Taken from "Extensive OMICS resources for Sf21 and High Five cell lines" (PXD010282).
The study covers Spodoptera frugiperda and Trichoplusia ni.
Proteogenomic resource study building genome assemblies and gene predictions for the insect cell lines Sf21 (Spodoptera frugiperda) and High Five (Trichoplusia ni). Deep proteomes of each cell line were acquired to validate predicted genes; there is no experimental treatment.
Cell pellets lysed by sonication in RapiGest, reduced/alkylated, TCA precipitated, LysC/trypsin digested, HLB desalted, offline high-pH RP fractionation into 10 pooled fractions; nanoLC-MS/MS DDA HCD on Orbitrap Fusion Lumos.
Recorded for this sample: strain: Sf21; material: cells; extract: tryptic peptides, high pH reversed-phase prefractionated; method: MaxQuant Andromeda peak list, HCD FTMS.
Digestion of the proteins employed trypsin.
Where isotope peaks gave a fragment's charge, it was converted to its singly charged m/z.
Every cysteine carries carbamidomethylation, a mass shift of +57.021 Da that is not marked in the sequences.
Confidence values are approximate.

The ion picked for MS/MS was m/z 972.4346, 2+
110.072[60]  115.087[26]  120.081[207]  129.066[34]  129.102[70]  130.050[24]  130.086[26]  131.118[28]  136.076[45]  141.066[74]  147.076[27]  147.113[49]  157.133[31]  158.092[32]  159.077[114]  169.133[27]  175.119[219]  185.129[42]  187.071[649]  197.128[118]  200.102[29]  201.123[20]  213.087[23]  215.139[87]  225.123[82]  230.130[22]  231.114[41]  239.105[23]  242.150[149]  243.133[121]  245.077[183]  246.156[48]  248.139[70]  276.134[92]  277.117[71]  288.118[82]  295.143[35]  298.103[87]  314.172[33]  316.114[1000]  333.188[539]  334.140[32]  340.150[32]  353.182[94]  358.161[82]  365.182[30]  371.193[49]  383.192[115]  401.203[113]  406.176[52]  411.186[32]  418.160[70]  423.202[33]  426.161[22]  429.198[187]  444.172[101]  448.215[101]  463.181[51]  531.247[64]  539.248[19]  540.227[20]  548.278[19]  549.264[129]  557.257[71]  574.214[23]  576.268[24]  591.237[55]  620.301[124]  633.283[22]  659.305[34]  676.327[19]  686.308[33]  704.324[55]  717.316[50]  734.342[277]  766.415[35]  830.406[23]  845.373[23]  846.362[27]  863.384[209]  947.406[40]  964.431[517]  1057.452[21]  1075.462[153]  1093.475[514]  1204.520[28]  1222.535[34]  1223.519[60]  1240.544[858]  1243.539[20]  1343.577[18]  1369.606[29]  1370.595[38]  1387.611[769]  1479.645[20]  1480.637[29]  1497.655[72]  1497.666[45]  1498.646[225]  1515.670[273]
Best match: ADEIQFFETENATDSAR - confident, 99%
Mods: none
Elemental formula: C82H122N22O33
Calculated mass: 1942.8545 Da
Organism: Spodoptera frugiperda
Neutral mass: 1942.855 Da
Stretches of unproven order: A1-D2
Peaks accounted for: 316.114 (b3) | 1240.544 (y11) | 1387.611 (y12) | 187.071 (b2) | 333.188 (y3) | 964.431 (y9) | 1093.475 (y10) | 734.342 (y7) | 1515.670 (y13) | 1498.646 (y13-NH3) | 175.119 (y1) | 863.384 (y8) | 120.081 (imm. F) | 429.198 (b4) | 245.077 (int. DE) | 1075.462 (y10-H2O) | 242.150 (int. IQ) | 549.264 (y5) | 620.301 (y6) | 243.133 (int. EI) | 159.077 (a2) | 401.203 (a4) | 448.215 (y4) | 353.182 (int. EIQ-H2O) | 276.134 (int. QF) | 298.103 (b3-H2O) | 215.139 (int. EI-CO) | 358.161 (int. DEI) | 288.118 (a3) | 225.123 (int. EI-H2O) | 277.117 (int. FE) | 557.257 (b5) | 248.139 (int. QF-CO) | 531.247 (y5-H2O) | 1223.519 (y11-NH3) | 704.324 (b6) | 717.316 (y7-NH3) | 371.193 (int. EIQ) | 246.156 (y2) | 1497.666 (y13-H2O) | 947.406 (y9-NH3) | 1370.595 (y12-NH3) | 295.143 (int. FF) | 1222.535 (y11-H2O) | 686.308 (b6-H2O) | 423.202 (int. QFF) | 411.186 (b4-H2O) | 340.150 (int. DEI-H2O) | 158.092 (y1-NH3) | 1369.606 (y12-H2O) | 846.362 (y8-NH3) | 845.373 (y8-H2O) | 540.227 (b5-NH3) | 539.248 (b5-H2O) | 676.327 (a6)